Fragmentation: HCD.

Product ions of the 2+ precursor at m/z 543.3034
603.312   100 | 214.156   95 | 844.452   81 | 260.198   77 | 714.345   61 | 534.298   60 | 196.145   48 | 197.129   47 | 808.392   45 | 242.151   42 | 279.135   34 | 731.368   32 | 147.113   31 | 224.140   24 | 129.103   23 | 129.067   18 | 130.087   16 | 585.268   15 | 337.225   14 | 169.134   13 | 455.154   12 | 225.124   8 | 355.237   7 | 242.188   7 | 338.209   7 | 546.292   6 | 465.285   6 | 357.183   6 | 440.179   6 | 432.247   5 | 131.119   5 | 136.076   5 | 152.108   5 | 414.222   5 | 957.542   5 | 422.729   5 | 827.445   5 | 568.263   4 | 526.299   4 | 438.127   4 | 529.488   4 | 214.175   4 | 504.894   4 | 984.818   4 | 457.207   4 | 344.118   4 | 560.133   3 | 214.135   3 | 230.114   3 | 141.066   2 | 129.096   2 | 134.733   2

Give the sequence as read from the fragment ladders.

Precursor m/z 543.3034 at 2+ works out to 1084.592 Da neutral mass.

From the C-terminus, the y series, with water plus one proton (19.018) as its origin:
y1 147.113: +128.095 = K
y2 260.198: +113.085 = L/I
y4 432.247: +172.049 = a gap (could be D + G, in either order)
y5 546.292: +114.045 = N
y6 603.312: +57.020 = G
y7 731.368: +128.056 = Q
y8 844.452: +113.084 = L/I
y9 957.542: +113.090 = L/I
The gap from the last y ion to the whole peptide (MH+) is 128.06, which corresponds to Q

Take a proton (1.007) as the start and read the b series from the N-terminus:
b2 242.151: +241.144 = a gap (could be L/I + Q, in either order)
b3 355.237: +113.086 = L/I

Together the steps give QLLQGN[gap 172.049]LK, with each open stretch written as its mass. Mass does not tell L from I, so L stands for either.

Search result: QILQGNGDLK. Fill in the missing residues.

The gap of 172.049 is GD, calculated 172.048.
The whole peptide comes to 1084.588 Da, against 1084.592 measured.

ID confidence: 0.99
What each peak is:
603.312: y6
214.156: a2
844.452: y8
260.198: y2
714.345: y7-NH3
534.298: parent-H2O^2
808.392: b8-H2O
242.151: b2
731.368: y7
147.113: y1
224.140: b2-H2O
129.103: y1-H2O
130.087: y1-NH3
337.225: b3-H2O
225.124: b2-NH3
355.237: b3
242.188: y2-H2O
338.209: b3-NH3
546.292: y5
465.285: b4-H2O
357.183: y7-H2O^2
432.247: y4
414.222: y8-NH3^2
957.542: y9
422.729: y8^2